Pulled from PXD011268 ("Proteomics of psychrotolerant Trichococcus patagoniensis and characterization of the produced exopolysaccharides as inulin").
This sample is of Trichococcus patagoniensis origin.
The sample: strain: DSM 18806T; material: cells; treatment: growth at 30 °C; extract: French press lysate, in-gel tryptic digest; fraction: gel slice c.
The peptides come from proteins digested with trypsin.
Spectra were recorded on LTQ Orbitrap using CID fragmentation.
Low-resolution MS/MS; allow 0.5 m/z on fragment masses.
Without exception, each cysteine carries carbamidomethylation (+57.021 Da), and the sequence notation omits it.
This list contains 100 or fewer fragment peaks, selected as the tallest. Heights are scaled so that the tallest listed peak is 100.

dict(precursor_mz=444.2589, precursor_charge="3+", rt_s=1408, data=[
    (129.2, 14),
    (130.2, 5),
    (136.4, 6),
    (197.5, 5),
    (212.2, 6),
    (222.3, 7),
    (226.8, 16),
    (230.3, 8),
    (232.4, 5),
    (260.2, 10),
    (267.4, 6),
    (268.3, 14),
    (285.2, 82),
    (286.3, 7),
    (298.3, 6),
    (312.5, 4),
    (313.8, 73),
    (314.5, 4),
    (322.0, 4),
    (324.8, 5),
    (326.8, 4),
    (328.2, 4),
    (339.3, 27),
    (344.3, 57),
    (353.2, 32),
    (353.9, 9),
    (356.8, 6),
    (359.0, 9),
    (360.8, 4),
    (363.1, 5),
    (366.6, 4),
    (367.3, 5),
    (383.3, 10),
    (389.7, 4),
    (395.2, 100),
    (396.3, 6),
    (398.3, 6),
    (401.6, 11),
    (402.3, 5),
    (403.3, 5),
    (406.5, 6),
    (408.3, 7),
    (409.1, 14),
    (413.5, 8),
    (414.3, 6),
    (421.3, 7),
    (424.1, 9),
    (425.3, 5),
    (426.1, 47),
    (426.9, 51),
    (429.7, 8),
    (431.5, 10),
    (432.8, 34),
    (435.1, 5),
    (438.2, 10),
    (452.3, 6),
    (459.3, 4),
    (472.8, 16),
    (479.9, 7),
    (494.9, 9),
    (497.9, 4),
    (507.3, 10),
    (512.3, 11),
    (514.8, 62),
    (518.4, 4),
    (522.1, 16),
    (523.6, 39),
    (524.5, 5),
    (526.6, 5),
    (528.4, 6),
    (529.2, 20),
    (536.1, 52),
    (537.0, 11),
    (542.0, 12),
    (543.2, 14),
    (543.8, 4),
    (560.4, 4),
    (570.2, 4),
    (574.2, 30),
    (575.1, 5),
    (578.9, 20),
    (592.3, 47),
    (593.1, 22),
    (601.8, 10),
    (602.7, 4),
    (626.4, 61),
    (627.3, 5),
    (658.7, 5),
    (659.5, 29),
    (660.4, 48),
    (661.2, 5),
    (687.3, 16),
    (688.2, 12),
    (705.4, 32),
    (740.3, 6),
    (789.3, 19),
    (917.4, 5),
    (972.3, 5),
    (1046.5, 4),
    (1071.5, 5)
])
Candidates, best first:
1. FHEKYPGIVLK (high)
Modifications: none
Share of listed intensity explained: 41%
Bond coverage: 8 of 10
From protein: LysR family transcriptional regulator (C8U37_12821, A0A2T5I9I6)
Position in protein: 115-125
Order not fixed by the main ion series: G7-I8, L10-K11
Assigned peaks: 260.2 [y2] | 359.0 [y3] | 529.2 [y5] | 626.4 [y6] | 313.8 [y6^2+] | 789.3 [y7] | 395.2 [y7^2+] | 459.3 [y8^2+] | 523.6 [y9^2+] | 592.3 [y10^2+] | 285.2 [b2] | 705.4 [b5] | 353.2 [b5^2+] | 401.6 [b6^2+] | 268.3 [b6^3+] | 1071.5 [b9] | 536.1 [b9^2+] | 687.3 [b5-18] | 438.2 [p-18^3+] | 627.3 [y6 iso1]